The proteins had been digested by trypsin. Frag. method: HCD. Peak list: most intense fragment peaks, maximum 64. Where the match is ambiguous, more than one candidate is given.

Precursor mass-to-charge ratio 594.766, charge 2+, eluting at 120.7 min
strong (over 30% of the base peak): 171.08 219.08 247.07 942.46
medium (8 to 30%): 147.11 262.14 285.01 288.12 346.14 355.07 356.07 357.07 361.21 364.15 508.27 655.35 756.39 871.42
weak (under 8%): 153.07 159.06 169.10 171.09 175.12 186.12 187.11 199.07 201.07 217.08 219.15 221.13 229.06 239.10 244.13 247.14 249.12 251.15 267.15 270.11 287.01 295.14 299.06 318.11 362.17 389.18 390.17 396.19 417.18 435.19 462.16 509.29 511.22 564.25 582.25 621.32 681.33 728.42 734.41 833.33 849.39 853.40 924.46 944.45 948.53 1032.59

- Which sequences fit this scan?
  DMADTFFVDK
P(correct): 0.99
Close rivals: nothing close

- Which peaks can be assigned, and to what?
  y1 = 147.11, int. DT-H2O = 199.07, int. DT = 217.08, a2 = 219.08, int. FV-CO = 219.15, int. TF-CO = 221.13, b2-H2O = 229.06, y2-H2O = 244.13, b2 = 247.07, int. FV = 247.14, int. TF = 249.12, y2 = 262.14, int. FF-CO = 267.15, int. ADT-H2O = 270.11, int. ADT = 288.12, int. FF = 295.14, b3 = 318.11, int. DTF-H2O = 346.14, y3 = 361.21, int. DTF = 364.15, int. TFF = 396.19, int. ADTF = 435.19, y4 = 508.27, y5 = 655.35, y6 = 756.39, y7-H2O = 853.40, y7 = 871.42, y8 = 942.46

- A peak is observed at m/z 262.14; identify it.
  That's y2 at m/z 262.14, in other words the last 2 residues (DK), charge 1+.

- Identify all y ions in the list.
  y1, y2, y3, y4, y5, y6, y7 and y8.

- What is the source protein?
  Phenylalanine--tRNA ligase alpha subunit (pheS, Q6MMJ2, Bdellovibrio bacteriovorus), residues 155 to 164.

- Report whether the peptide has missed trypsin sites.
  Zero missed sites.